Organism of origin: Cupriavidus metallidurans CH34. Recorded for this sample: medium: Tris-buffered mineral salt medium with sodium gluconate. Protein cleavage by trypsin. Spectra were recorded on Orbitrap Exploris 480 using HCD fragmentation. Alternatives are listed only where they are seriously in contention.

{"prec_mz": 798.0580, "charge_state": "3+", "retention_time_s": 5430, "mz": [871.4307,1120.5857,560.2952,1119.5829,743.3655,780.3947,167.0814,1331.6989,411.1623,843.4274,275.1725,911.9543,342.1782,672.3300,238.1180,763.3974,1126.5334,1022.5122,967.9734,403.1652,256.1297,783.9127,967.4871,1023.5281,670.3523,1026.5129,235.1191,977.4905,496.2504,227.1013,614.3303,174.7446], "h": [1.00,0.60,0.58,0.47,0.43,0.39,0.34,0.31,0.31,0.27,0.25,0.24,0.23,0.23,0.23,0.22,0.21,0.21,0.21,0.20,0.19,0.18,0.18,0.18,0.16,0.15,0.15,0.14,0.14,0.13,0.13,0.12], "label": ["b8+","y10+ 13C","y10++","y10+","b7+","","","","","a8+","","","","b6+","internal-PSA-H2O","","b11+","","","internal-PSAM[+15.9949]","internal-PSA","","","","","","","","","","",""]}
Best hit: RLETDGAQPSAM[+15.9949]PPEAFANFVK, 0.90
Elemental formula: C105H162N28O34S
Explained intensity: 50%
Cleavages seen: 5 of 21
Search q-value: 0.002
Protein match: Extra-cytoplasmic solute receptor (bug, Q1LAU8)